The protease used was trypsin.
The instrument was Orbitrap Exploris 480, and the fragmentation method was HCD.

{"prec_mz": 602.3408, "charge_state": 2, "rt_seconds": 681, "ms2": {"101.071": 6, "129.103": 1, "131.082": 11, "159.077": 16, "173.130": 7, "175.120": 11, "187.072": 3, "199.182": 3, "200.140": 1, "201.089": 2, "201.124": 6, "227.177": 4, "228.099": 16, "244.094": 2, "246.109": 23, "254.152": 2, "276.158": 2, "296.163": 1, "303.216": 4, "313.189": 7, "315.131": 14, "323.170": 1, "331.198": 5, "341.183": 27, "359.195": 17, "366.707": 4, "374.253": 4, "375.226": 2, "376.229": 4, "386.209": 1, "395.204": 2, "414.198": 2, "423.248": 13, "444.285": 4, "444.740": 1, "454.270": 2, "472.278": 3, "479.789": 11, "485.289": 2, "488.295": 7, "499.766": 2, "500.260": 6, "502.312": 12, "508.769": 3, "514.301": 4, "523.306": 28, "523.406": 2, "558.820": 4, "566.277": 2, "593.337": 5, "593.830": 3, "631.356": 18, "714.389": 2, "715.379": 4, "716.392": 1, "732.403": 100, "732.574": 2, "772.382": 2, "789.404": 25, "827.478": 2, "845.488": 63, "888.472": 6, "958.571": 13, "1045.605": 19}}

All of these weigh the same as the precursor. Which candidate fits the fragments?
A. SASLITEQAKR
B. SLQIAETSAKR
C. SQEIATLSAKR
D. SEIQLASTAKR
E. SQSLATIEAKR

(A)

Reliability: 99%
Peak assignments:
175.120,y1+
303.216,y2+
374.253,y3+
502.312,y4+
631.356,y5+
732.403,y6+
366.707,y6++
845.488,y7+
423.248,y7++
958.571,y8+
479.789,y8++
1045.605,y9+
523.306,y9++
558.820,y10++
159.077,b2+
246.109,b3+
359.195,b4+
472.278,b5+
485.289,y4-NH3+
714.389,y6-H2O+
715.379,y6-NH3+
827.478,y7-H2O+
514.301,y9-H2O++
228.099,b3-H2O+
341.183,b4-H2O+
454.270,b5-H2O+
131.082,a2+
331.198,a4+
444.285,a5+
593.337,prec-H2O++
593.830,prec-NH3++
173.130,int(SL-CO)
199.182,int(LI-CO)
200.140,int(AK)
201.124,int(SL)
227.177,int(LI)
101.071,imm Q
Probably co-isolated: ADQVWDGQKR (2+, m/z 601.80): b2+ 187.072, b3+ 315.131, b4+ 414.198, y4+ 488.295, y6+ 789.404, y7+ 888.472